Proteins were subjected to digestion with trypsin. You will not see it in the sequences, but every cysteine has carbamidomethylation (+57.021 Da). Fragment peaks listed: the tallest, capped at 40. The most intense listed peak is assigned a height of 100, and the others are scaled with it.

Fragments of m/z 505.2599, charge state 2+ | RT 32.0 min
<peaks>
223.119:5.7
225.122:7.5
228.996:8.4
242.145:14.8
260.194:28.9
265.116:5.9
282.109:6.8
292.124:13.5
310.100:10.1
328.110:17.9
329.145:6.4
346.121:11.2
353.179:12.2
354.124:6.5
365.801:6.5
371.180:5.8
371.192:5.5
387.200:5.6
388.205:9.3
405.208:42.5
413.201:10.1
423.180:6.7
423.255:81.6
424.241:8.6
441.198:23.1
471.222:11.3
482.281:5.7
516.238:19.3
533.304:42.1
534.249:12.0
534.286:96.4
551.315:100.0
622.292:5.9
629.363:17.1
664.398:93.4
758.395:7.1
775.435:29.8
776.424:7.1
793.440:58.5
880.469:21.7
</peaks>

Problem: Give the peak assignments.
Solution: y2 at 260.194; internal-QY at 292.124; b3-H2O at 328.110; b3 at 346.121; internal-EIQ-H2O at 353.179; internal-EIQ at 371.192; internal-IQY at 405.208; y3 at 423.255; b4-H2O at 441.198; y4-H2O at 533.304; internal-EIQY at 534.249; y4-NH3 at 534.286; y4 at 551.315; y5 at 664.398; y6-H2O at 775.435; y6 at 793.440; y7 at 880.469

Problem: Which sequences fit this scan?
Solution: ESEIQYLK
Chance of being right: 0.99
Next best: nothing close

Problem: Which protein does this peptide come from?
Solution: Myosin phosphatase Rho-interacting protein (MPRIP, Q6WCQ1), residues 910 to 917.

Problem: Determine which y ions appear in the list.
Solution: y2, y3, y4, y5, y6 and y7.

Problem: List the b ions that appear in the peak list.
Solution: b3.

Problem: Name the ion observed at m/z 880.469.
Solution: The peak at m/z 880.469 belongs to y7, i.e. the last 7 residues (SEIQYLK), charge 1+.